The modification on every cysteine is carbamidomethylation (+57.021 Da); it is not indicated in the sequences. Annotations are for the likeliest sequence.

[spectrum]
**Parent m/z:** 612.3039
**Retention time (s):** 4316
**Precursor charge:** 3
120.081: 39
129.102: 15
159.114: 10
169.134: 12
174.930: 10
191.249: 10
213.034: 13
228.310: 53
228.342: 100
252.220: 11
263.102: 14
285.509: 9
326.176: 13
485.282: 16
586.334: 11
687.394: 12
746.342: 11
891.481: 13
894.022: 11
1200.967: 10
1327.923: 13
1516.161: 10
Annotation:
y5 485.282
y6 +T 586.334
y7 +T 687.394
y9 +GF 891.481
b2 +FD 263.102
b7 746.342
PVE internal 326.176
immonium F 120.081
Putative IDs:
- FDSAPVEPTGFTTAAPAR (90%)
Error: +0.1 ppm; Backbone bonds with an ion: 6 of 17; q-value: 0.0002; Organism: Kingella kingae; Measured neutral mass: 1833.890 Da; Stretches of unproven order: F1-D2, S3-E7, P8-T9, G10-F11, A14-R18

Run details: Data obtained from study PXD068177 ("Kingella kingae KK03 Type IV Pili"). This sample is of Kingella kingae PYKK081 origin. Sample details: strain: KK03; genotype: wild type; material: purified type IV pili; medium: chocolate agar. The proteins were cleaved with trypsin. Source instrument: Orbitrap Exploris 480.